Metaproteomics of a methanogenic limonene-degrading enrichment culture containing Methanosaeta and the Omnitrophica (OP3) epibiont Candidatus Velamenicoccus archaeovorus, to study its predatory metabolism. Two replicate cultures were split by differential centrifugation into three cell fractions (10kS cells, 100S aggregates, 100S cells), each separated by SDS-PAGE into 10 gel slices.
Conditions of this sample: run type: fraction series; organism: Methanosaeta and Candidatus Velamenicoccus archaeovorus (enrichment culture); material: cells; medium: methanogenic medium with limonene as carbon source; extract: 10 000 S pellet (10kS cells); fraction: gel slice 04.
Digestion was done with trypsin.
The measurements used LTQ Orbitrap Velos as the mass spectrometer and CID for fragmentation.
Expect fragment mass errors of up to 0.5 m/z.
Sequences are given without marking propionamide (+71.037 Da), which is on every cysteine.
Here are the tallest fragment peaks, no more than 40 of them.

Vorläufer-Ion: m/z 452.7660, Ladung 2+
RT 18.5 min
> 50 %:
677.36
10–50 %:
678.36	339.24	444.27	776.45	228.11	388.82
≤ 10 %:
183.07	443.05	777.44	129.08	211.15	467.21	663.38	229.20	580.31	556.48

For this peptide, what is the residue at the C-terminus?
Arginine [R].

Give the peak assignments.
y3 +YER = 467.21; y4 +I = 580.31; y5 +P = 677.36; y5++ = 339.24; y6 +V = 776.45; y6++ = 388.82; b2 +KV = 228.11; b2-NH3 = 211.15; y5 isotope = 678.36; y6 isotope = 777.44

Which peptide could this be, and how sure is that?
KVPIYER (0.99)

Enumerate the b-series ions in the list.
b2.

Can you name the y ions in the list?
y3, y4, y5 and y6.

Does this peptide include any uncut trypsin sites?
missed=1; after K1.